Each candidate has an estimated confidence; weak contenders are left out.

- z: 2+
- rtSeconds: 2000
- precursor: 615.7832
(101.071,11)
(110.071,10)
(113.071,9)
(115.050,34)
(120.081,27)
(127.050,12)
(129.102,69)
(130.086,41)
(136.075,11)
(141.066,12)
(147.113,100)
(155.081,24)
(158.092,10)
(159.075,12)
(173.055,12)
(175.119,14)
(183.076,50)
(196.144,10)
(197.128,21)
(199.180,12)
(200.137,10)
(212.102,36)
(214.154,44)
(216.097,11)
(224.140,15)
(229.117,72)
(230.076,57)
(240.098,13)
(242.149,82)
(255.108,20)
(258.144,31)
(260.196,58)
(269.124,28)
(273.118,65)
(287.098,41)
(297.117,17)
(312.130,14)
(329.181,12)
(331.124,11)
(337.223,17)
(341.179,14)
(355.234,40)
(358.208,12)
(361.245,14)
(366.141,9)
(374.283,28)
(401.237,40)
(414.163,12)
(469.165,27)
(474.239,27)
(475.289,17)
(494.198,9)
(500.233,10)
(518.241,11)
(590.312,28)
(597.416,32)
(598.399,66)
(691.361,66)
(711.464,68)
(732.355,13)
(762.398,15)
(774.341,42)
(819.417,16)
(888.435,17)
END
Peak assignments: y1+ +K 147.113, y2+ +L 260.196, y3+ +T 361.245, y4+ +N 475.289, y5+ +D 590.312, y6+ +T 691.361, y7+ +A 762.398, y8+ +G 819.417, b2+ +[-17.0265]-QA 183.076, b3+ +G 240.098, b4+ +G 297.117, b6+ +DG 469.165, y1-H2O+ 129.102, y1-NH3+ 130.086, a2+ 155.081, a3+ 212.102, a4+ 269.124, internal GGD 230.076, internal GGDG 287.098, internal NTL 329.181, internal TDN 331.124, immonium Q 101.071
Possible identities:
- [-17.0265]-QAGGDGATDNTLK (prob. 99%)
Elemental formula: C49H79N15O22 | Precursor mass error: -0.5 ppm | Intensity explained: 42% | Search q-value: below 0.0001 | Observed mass: 1229.552 Da

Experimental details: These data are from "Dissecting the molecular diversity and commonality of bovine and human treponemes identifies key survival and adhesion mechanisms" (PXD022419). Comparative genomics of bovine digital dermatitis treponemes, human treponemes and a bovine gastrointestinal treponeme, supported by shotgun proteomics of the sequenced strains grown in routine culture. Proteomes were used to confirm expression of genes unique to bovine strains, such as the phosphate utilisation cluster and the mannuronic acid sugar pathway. Experimental condition: material: cell pellet. The sample was digested using trypsin. Run on Q Exactive.